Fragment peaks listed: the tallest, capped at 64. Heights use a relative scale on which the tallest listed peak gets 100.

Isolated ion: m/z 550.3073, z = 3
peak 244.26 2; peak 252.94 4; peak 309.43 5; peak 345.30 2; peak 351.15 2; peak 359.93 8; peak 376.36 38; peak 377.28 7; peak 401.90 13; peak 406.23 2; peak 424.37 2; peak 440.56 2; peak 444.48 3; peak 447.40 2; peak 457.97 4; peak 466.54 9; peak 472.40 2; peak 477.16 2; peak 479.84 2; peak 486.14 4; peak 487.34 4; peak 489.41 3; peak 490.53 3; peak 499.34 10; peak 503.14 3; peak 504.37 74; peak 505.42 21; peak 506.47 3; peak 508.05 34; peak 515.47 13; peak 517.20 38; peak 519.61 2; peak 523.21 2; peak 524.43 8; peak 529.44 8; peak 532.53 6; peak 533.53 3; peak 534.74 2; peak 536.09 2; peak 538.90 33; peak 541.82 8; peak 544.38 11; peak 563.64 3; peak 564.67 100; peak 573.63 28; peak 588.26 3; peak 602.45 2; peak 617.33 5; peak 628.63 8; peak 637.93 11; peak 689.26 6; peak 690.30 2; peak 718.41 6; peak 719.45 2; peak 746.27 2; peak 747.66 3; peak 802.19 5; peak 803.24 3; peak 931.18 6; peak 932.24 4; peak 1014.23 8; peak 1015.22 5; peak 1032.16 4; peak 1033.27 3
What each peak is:
  376.36 y1 +K(+229.16)
  504.37 y2 +Q
  617.33 y3 +L
  718.41 y4 +T
  359.93 y4²⁺
  689.26 b4
  401.90 b5²⁺ +L
  466.54 b6²⁺ +E
  517.20 b7²⁺ +T
  573.63 b8²⁺ +L
  508.05 b7-H2O²⁺
  564.67 b8-H2O²⁺
  544.38 parent-H2O³⁺
  377.28 y1 M+1
  505.42 y2 M+1
  690.30 b4 M+1
  719.45 y4 M+1
Sequence: (+229.16)-C(+57.02)QGNLETLQK(+229.16)
Match probability: 99%
Mods: a TMT 6/10/11-plex tag on the N-terminus, carbamidomethylation on C1 and a TMT 6/10/11-plex tag on K10 | Calculated monoisotopic mass: 1647.9020 Da | Error: -1.2 ppm | Cleavages seen: 6 of 9 | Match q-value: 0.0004 | Protein match: General transcription and DNA repair factor IIH helicase subunit XPD (ERCC2, P18074) | Precursor neutral mass: 1647.900 Da | Order taken from the database: C1-N4

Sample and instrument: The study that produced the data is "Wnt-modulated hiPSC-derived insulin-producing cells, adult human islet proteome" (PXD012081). Taxon: Homo sapiens. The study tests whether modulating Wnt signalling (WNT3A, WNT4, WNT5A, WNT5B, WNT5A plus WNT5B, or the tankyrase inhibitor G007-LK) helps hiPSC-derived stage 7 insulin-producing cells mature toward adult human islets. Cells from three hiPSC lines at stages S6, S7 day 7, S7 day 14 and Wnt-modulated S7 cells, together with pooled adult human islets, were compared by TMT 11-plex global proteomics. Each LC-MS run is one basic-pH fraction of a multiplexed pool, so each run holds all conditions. Sample conditions: run type: fraction series; material: hiPSC-derived pancreatic endocrine cells and adult pancreatic islets (mixed in TMT pool); extract: basic pH reversed-phase peptide fraction. enzyme=trypsin. Fragmentation by CID; spectra measured on Orbitrap Fusion. Fragment masses are of low resolution, good to about 0.5 m/z.